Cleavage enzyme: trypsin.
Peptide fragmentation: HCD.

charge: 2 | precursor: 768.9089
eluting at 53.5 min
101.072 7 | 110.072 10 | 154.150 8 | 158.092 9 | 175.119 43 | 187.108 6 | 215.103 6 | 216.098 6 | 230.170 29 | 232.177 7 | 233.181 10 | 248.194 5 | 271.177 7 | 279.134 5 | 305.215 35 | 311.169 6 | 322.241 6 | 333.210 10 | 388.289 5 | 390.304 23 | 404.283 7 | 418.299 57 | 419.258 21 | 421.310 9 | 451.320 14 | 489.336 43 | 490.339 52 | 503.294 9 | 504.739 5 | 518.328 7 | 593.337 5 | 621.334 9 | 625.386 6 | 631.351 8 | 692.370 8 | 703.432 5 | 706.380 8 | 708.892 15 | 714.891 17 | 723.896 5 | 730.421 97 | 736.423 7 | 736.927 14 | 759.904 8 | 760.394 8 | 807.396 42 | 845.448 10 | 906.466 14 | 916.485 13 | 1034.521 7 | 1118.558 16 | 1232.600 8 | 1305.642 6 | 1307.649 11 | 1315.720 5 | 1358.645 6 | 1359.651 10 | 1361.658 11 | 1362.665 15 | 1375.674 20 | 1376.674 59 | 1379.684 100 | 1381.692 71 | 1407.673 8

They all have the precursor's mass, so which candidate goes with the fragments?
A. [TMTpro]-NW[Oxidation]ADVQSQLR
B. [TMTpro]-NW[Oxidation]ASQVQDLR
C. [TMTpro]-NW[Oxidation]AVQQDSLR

Answer: A
Matched b and y ions per candidate: 13 for A, 7 for B and 7 for C.

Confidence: very likely, 90%
Peak annotations: y1 +R (175.119); y4 +SQL (503.294); y5 +Q (631.351); y6 +V (730.421); y7 +D (845.448); y8 +A (916.485); y9 +W[Oxidation] (1118.558); b1 +[TMTpro]-N (419.258); b2 +W[Oxidation] (621.334); b3 +A (692.370); b4 +D (807.396); b5 +V (906.466); b6 +Q (1034.521); y1-NH3 (158.092); y2-NH3 (271.177); a2 (593.337); parent-H2O++ (759.904); parent-NH3++ (760.394); Imm-Q (101.072); tag ion (305.215)